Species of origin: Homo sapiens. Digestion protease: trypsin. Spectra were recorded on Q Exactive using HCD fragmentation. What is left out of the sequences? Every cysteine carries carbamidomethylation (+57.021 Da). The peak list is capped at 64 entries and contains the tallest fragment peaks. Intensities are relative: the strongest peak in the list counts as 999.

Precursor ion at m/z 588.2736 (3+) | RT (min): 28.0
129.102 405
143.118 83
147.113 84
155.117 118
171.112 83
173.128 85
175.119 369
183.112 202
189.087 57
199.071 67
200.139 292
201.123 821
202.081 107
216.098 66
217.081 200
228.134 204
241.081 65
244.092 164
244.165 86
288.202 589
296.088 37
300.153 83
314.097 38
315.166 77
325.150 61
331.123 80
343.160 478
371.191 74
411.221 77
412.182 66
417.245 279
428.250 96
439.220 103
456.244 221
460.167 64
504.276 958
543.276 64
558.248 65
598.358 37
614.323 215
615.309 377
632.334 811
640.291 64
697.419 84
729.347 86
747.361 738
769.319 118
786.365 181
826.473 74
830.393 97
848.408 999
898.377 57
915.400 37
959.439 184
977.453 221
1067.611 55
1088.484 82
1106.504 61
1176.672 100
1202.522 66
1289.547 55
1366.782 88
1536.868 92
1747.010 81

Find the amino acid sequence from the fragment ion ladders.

For the precursor at m/z 588.2736 in charge state 3+, the neutral mass is 1761.799 Da.

In the y series, reading runs from the C-terminus and begins at water plus a proton (19.018):
y1 175.119: +156.101 = R
y2 288.202: +113.083 = L/I
y3 417.245: +129.043 = E
y4 504.276: +87.031 = S
y5 632.334: +128.058 = Q
y6 747.361: +115.027 = D
y7 848.408: +101.047 = T
y8 977.453: +129.045 = E
y9 1106.504: +129.051 = E
Between the last y ion and the whole peptide (MH+): 656.30 = an open gap

Here is the b series, read from the N-terminus and starting from a proton (1.007):
b2 228.134: +227.127 = a gap, perhaps A + R, or L/I + N, or Q + V
b3 343.160: +115.026 = a mass that would fit D
b4 456.244: +113.084 = L/I
b5 543.276: +87.032 = S
b7 786.365: +243.089 = a gap, perhaps D + Q, or E + N, or G + W
b8 915.400: +129.035 = E

Between the cleavages of b 543.276 and y 1106.504, by the precursor mass: 114.03 = N

Partial sequence: <227.127><115.026>LSNEETDQSELR. Read L as L or I.

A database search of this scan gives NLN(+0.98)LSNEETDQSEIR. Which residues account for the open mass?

The gap of 227.127 is NL, calculated 227.127.
The gap of 115.026 is N(+0.98), calculated 115.027.
The peptide's calculated mass is 1761.802 Da.

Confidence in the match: firm, 98%
Fragment assignments: 173.128 (int(LS-CO)), 175.119 (y1), 183.112 (int(LS-H2O)), 189.087 (int(TD-CO)), 199.071 (int(TD-H2O)), 200.139 (a2), 201.123 (int(LS)), 202.081 (int(SN)), 216.098 (int(QS)), 217.081 (int(TD)), 228.134 (b2), 244.092 (int(NE)), 288.202 (y2), 315.166 (a3), 325.150 (b3-H2O), 331.123 (int(SNE)), 343.160 (b3), 417.245 (y3), 428.250 (a4), 439.220 (b4-NH3), 456.244 (b4), 460.167 (int(SNEE)), 504.276 (y4), 543.276 (b5), 614.323 (y5-H2O), 615.309 (y5-NH3), 632.334 (y5), 640.291 (b6-NH3), 729.347 (y6-H2O), 747.361 (y6), 786.365 (b7), 830.393 (y7-H2O), 848.408 (y7), 898.377 (b8-NH3), 915.400 (b8), 959.439 (y8-H2O), 977.453 (y8), 1088.484 (y9-H2O), 1106.504 (y9), 1202.522 (y10-H2O), 1289.547 (y11-H2O)